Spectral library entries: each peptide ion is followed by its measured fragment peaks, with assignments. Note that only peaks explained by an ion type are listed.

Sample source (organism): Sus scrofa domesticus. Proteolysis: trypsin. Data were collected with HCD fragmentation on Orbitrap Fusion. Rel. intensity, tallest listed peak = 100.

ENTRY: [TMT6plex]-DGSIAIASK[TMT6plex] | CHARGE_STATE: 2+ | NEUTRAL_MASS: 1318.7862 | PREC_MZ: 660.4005
#m/z (Th)|relative abundance|label
975.6039|8|y8
857.4908|9|b7
786.4552|14|b6
718.4636|11|y5
673.3716|28|b5
647.4275|7|y4
602.3349|12|b4
574.3398|8|a4
534.3448|20|y3
489.2505|15|b3
463.3077|49|y2
376.2758|63|y1
345.1973|12|b1
230.1701|100|intact tag
$$$$
Certainty: 99%

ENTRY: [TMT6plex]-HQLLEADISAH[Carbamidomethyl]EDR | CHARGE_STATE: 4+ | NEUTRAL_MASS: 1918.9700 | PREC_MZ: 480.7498
#m/z (Th)|relative abundance|label
999.4478|7|y8
771.3364|27|y6
684.3052|13|y5
613.2690|12|y4
608.3712|10|b3
495.2877|44|b2
419.1880|11|y3
386.1725|10|y6++
367.2289|58|b1
352.7214|11|b4-NH3++
339.2338|10|a1
307.1381|8|y4++
304.6888|8|b3++
290.1457|11|y2
248.1475|35|b2++
243.1336|8|LE internal
230.1699|100|intact tag
215.1386|9|LE-CO internal
201.1231|10|IS internal
175.1187|36|y1
158.0921|8|y1-NH3
110.0711|72|immonium H
102.0548|11|immonium E
101.0708|15|immonium Q
$$$$
Certainty: 90%